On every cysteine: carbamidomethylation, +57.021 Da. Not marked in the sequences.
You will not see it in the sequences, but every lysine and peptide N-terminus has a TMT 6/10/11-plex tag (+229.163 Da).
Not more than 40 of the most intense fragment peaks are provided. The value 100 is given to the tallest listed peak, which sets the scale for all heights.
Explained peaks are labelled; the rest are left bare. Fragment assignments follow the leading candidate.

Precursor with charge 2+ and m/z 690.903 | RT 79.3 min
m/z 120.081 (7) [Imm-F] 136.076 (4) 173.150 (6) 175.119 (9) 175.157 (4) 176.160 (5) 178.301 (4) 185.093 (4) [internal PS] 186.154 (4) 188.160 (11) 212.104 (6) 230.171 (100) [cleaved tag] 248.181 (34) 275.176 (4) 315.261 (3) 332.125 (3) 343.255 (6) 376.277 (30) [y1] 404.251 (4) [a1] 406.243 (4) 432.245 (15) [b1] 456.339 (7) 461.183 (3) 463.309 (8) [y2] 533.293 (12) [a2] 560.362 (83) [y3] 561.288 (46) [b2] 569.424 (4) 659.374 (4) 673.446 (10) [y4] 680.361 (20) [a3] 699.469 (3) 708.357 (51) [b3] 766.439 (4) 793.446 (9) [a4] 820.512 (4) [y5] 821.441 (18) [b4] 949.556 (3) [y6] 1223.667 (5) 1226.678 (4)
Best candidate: W(+15.99)EFIPSK
Posterior probability: 90%
Mods: oxidation on W1
Theoretical neutral mass: 1379.7855 Da
Bond coverage: 6 of 6
Protein match: V-type proton ATPase catalytic subunit A (Atp6v1a, P50516)
Residues: 133-139

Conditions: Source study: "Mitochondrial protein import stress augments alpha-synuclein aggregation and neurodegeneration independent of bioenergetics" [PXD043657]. The sample was prepared from Mus musculus. Experimental condition: material: spinal cord, Triton X-100 insoluble fraction; extract: 0.5% Triton X-100 insoluble fraction. Proteolysis was carried out with trypsin. Source instrument: Orbitrap Fusion Lumos.